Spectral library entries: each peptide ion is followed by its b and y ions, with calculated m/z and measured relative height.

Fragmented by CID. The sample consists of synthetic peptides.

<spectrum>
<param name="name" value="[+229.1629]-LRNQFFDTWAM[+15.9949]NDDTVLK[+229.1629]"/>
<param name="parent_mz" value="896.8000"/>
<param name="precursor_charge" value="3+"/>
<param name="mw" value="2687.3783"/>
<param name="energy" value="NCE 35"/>
<mz_values>343.254 376.276 444.766 489.360 518.300 575.814 588.428 626.338 689.476 719.377 741.457 754.896 804.503 827.403 828.414 885.435 888.525 900.937 919.530 942.949 1000.462 1033.573 1035.594 1050.986 1095.522 1100.520 1150.621 1157.062 1173.573 1180.608 1251.668 1437.748 1508.785 1538.772</mz_values>
<intensity_values>4 26 2 30 4 100 13 9 35 19 11 24 24 2 20 15 17 2 11 31 37 15 4 15 2 17 11 9 4 7 15 6 6 19</intensity_values>
<label>"b(1)" "y(1)" "b(5)²⁺" "y(2)" "b(6)²⁺" "b(7)²⁺" "y(3)" "b(8)²⁺" "y(4)" "b(9)²⁺" "b(4)" "b(10)²⁺" "y(5)" "y(12)²⁺" "b(11)²⁺" "b(12)²⁺" "b(5)" "y(13)²⁺" "y(6)" "b(13)²⁺" "b(14)²⁺" "y(7)" "b(6)" "b(15)²⁺" "y(16)²⁺" "b(16)²⁺" "b(7)" "b(17)²⁺" "y(17)²⁺" "y(8)" "b(8)" "b(9)" "b(10)" "y(11)"</label>
</spectrum>

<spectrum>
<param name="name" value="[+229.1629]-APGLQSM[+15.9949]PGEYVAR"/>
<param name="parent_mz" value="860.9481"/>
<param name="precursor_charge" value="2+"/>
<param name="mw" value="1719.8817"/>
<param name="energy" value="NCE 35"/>
<mz_values>301.207 508.288 710.848 791.405 930.492 1420.689</mz_values>
<intensity_values>67 33 67 67 33 100</intensity_values>
<label>"b(1)" "y(4)" "y(13)²⁺" "y(7)" "b(7)" "y(13)"</label>
</spectrum>

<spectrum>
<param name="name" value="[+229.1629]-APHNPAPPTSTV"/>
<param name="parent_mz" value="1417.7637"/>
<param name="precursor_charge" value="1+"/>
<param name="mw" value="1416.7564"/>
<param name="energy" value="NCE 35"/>
<mz_values>535.319 601.319 649.362 672.356 746.415 769.409 817.452 883.452 914.505 1020.511 1112.605 1117.564 1199.637 1300.685</mz_values>
<intensity_values>10 53 54 3 16 15 100 17 4 4 6 97 7 5</intensity_values>
<label>"b(3)" "y(6)" "b(4)" "y(7)" "b(5)" "y(8)" "b(6)" "y(9)" "b(7)" "y(10)" "b(9)" "y(11)" "b(10)" "b(11)"</label>
</spectrum>

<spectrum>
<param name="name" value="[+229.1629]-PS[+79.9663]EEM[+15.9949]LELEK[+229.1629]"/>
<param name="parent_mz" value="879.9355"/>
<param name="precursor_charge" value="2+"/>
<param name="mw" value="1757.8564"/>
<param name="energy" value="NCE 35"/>
<mz_values>376.276 494.221 504.286 505.318 618.402 623.264 633.328 716.828 747.445 752.307 860.529 899.342 1007.564 1012.426 1136.607 1141.469 1254.553 1265.650 1383.595 1432.648</mz_values>
<intensity_values>100 12 6 25 72 35 5 14 49 67 59 13 41 19 50 31 24 75 43 7</intensity_values>
<label>"y(1)" "b(2)" "y(6)²⁺" "y(2)" "y(3)" "b(3)" "y(8)²⁺" "y(9)²⁺" "y(4)" "b(4)" "y(5)" "b(5)" "y(6)" "b(6)" "y(7)" "b(7)" "b(8)" "y(8)" "b(9)" "y(9)"</label>
</spectrum>

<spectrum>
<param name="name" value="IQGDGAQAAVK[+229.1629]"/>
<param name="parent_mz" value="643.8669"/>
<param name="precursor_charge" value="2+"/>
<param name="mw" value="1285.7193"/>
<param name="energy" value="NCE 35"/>
<mz_values>242.150 299.171 376.276 414.198 471.220 475.344 523.296 542.257 546.381 587.325 617.418 670.315 741.353 745.477 812.390 816.514 873.536 911.458 988.562 1045.584</mz_values>
<intensity_values>11 2 100 16 2 67 25 14 78 22 85 22 26 42 23 7 26 38 5 43</intensity_values>
<label>"b(2)" "b(3)" "y(1)" "b(4)" "b(5)" "y(2)" "y(9)²⁺" "b(6)" "y(3)" "y(10)²⁺" "y(4)" "b(7)" "b(8)" "y(5)" "b(9)" "y(6)" "y(7)" "b(10)" "y(8)" "y(9)"</label>
</spectrum>

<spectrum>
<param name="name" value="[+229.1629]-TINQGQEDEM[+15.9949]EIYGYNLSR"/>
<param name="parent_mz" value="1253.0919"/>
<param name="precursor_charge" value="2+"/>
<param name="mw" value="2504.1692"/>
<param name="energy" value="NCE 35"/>
<mz_values>444.302 489.278 558.345 652.341 686.403 709.363 743.425 817.854 871.484 872.426 910.394 985.510 1000.526 1087.987 1114.553 1115.553 1261.588 1390.631 1391.631 1505.658 1520.674 1633.758 1634.700 1762.759 1796.821 1819.780</mz_values>
<intensity_values>5 5 11 1 10 23 7 3 11 38 1 27 26 1 12 100 3 33 18 8 12 16 8 1 11 8</intensity_values>
<label>"b(2)" "y(4)" "b(3)" "y(5)" "b(4)" "y(6)" "b(5)" "y(13)²⁺" "b(6)" "y(7)" "y(15)²⁺" "y(8)" "b(7)" "y(18)²⁺" "y(9)" "b(8)" "y(10)" "y(11)" "b(10)" "y(12)" "b(11)" "b(12)" "y(13)" "y(14)" "b(13)" "y(15)"</label>
</spectrum>

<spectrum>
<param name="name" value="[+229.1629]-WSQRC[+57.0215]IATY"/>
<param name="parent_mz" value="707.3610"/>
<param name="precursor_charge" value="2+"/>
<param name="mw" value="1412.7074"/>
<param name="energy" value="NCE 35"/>
<mz_values>283.129 354.166 394.224 416.250 467.250 474.240 499.740 503.282 530.782 566.300 616.824 627.281 631.340 783.382 787.441 911.440 947.472 998.472 1060.556 1131.593 1232.641</mz_values>
<intensity_values>11 2 22 25 2 26 1 12 41 85 100 14 16 8 8 7 3 46 11 17 1</intensity_values>
<label>"y(2)" "y(3)" "b(4)²⁺" "b(1)" "y(4)" "b(5)²⁺" "y(8)²⁺" "b(2)" "b(6)²⁺" "b(7)²⁺" "b(8)²⁺" "y(5)" "b(3)" "y(6)" "b(4)" "y(7)" "b(5)" "y(8)" "b(6)" "b(7)" "b(8)"</label>
</spectrum>

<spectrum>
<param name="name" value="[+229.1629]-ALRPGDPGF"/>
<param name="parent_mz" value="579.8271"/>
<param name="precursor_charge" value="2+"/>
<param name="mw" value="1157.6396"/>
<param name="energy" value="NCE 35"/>
<mz_values>320.160 420.250 497.288 570.393 839.494</mz_values>
<intensity_values>3 100 2 2 4</intensity_values>
<label>"y(3)" "b(6)²⁺" "b(8)²⁺" "b(3)" "b(6)"</label>
</spectrum>